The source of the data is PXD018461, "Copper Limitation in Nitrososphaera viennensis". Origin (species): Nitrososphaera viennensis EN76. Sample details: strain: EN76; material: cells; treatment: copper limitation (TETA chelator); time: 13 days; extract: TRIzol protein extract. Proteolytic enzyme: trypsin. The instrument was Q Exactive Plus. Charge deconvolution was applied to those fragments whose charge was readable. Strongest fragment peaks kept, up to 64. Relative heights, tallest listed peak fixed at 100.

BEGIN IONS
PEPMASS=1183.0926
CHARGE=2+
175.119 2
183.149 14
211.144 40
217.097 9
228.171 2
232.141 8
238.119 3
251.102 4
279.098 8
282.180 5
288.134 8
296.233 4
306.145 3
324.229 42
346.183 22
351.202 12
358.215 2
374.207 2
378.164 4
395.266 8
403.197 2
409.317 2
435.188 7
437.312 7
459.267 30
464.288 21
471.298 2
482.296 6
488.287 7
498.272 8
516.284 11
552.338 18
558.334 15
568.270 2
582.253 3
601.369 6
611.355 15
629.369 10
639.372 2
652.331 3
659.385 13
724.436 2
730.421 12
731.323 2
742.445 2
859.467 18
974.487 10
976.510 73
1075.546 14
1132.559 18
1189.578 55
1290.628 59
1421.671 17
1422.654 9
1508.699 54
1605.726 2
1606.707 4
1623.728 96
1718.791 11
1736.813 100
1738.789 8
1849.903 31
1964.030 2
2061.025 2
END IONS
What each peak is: y1 175.119; int PL-CO 183.149; int PL 211.144; b2-H2O 217.097; y2 232.141; int APL 282.180; b3-H2O 288.134; b3 306.145; int PLI 324.229; y3 346.183; int APLI 395.266; b4 403.197; int PLII 437.312; y4 459.267; a5 488.287; b5-H2O 498.272; b5 516.284; int PLIID 552.338; y5 558.334; a6 601.369; b6-H2O 611.355; b6 629.369; int PLIIDS 639.372; y6 659.385; b7-H2O 724.436; y7 730.421; b7 742.445; y8 859.467; y9 974.487; b10 1075.546; y11 1132.559; y12 1189.578; b13 1290.628; y14 1421.671; y15 1508.699; y16-H2O 1605.726; y16-NH3 1606.707; y16 1623.728; y17-H2O 1718.791; y17 1736.813; y18 1849.903
Match: FSAPLIIDSMTGGTDEATVINGR (prob. 99%)
Modifications: none; Molecular formula: C101H165N27O36S; Calculated monoisotopic mass: 2364.1631 Da; Matched intensity: 81%; Backbone bonds with an ion: 20 of 22; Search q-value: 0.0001; Source protein: Isopentenyl-diphosphate delta-isomerase (fni, A0A060HHI3); Species: Nitrososphaera viennensis; Observed mass: 2364.171 Da